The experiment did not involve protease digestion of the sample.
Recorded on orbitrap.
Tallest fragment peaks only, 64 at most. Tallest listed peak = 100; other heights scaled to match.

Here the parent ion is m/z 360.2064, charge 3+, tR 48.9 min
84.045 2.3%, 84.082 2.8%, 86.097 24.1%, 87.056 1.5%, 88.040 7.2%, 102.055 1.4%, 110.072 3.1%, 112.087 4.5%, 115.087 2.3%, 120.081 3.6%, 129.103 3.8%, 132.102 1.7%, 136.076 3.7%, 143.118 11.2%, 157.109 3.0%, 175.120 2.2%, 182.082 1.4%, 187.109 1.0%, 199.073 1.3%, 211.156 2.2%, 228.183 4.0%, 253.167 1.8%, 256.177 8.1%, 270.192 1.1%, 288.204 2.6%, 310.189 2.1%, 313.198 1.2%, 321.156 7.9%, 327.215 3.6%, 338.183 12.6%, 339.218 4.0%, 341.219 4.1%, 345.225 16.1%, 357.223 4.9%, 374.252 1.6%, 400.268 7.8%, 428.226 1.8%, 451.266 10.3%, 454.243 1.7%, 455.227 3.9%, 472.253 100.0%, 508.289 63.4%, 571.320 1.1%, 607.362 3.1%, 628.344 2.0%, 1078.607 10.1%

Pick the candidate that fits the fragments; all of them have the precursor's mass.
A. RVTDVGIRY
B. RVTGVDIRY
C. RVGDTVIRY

A. b and y ions matched to peaks: 10 for A, 6 for B and 7 for C.

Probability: 0.99
Fragment matches:
y(1)	182.082
y(2)	338.183
y(3)	451.266
y(4)	508.289
y(5)	607.362
b(2)	256.177
b(3)	357.223
b(4)	472.253
b(5)	571.320
b(6)	628.344
y(2)-NH3	321.156
b(3)-H2O	339.218
b(4)-H2O	454.243
b(4)-NH3	455.227
a(2)	228.183
precursor	1078.607
internal IR	270.192
internal GIR	327.215
immonium L/I	86.097
immonium D	88.040
immonium R-NH3	112.087
immonium Y	136.076